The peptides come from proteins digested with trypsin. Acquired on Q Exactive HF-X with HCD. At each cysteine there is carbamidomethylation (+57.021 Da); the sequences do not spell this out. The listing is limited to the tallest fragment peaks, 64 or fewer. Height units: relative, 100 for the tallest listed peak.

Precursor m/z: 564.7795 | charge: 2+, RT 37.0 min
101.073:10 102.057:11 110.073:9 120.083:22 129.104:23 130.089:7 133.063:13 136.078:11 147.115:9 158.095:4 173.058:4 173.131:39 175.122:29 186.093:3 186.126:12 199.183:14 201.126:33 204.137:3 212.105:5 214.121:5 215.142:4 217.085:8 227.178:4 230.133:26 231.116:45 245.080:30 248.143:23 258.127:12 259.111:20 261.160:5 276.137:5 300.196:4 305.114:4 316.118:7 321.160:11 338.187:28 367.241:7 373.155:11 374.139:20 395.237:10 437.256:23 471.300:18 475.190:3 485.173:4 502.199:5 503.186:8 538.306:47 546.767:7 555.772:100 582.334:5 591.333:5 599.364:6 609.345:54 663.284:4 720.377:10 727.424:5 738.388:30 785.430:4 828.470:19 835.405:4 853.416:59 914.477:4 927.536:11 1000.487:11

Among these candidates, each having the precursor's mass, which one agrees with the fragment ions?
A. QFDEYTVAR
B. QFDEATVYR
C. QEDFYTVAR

Option B, QFDEATVYR. Count the b and y ions that match: 6 for A, 9 for B and 3 for C.

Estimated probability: 99%
Peak annotations: 101.073 [a1]; 102.057 [immonium E]; 120.083 [immonium F]; 136.078 [immonium Y]; 158.095 [y1-NH3]; 173.131 [internal-TV-CO]; 175.122 [y1]; 201.126 [internal-TV]; 217.085 [internal-DE-CO]; 245.080 [internal-DE]; 248.143 [a2]; 258.127 [b2-H2O]; 259.111 [b2-NH3]; 276.137 [b2]; 316.118 [internal-DEA]; 321.160 [y2-NH3]; 338.187 [y2]; 373.155 [b3-H2O]; 374.139 [b3-NH3]; 437.256 [y3]; 502.199 [b4-H2O]; 503.186 [b4-NH3]; 538.306 [y4]; 555.772 [precursor-H2O^2+]; 591.333 [y5-H2O]; 609.345 [y5]; 720.377 [y6-H2O]; 738.388 [y6]; 835.405 [y7-H2O]; 853.416 [y7]; 1000.487 [y8]